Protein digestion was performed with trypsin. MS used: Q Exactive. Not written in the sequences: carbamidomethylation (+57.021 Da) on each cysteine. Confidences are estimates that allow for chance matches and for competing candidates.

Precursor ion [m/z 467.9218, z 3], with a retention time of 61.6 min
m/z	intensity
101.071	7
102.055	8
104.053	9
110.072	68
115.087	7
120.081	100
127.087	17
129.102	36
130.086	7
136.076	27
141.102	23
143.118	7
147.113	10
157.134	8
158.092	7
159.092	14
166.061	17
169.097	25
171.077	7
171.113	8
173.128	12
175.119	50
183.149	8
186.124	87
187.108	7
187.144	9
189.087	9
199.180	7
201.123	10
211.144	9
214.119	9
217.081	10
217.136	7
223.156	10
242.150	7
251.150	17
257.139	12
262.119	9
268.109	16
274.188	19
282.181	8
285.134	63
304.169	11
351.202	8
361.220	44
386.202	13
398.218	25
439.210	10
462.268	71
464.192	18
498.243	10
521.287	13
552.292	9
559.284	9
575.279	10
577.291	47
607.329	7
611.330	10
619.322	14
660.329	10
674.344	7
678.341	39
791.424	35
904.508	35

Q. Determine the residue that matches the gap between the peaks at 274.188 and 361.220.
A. The separation is 87.032, consistent with serine (S) at residue mass 87.032.

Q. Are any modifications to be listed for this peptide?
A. No.

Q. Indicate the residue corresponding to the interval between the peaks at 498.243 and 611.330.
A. Between the peaks lies a gap of 113.087, matching leucine or isoleucine (L/I), for which the residue mass is 113.084.

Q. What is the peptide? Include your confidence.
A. NVFHLLTDTSVR
Confidence: 0.99

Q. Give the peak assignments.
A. 110.072 H immonium, 120.081 F immonium, 158.092 y1-NH3, 169.097 int SV-H2O, 171.077 int TS-H2O, 175.119 y1, 186.124 a2, 187.108 int SV, 189.087 int TS, 214.119 b2, 217.081 int TD, 223.156 int HL-CO, 251.150 int HL, 257.139 int FH-CO, 274.188 y2, 285.134 int FH, 361.220 y3, 398.218 int FHL, 462.268 y4, 498.243 b4, 521.287 y9^2, 559.284 y5-H2O, 577.291 y5, 611.330 b5, 660.329 y6-H2O, 678.341 y6, 791.424 y7, 904.508 y8

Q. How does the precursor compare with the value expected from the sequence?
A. The m/z calculates to 467.9210, so the error is +1.7 ppm.

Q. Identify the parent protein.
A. Sporulation initiation inhibitor protein (MXAN_5815, Q1D071), residues 66 to 77.

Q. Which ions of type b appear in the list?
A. b2, b4 and b5.

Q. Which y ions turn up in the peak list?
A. y1, y2, y3, y4, y5, y6, y7, y8 and y9.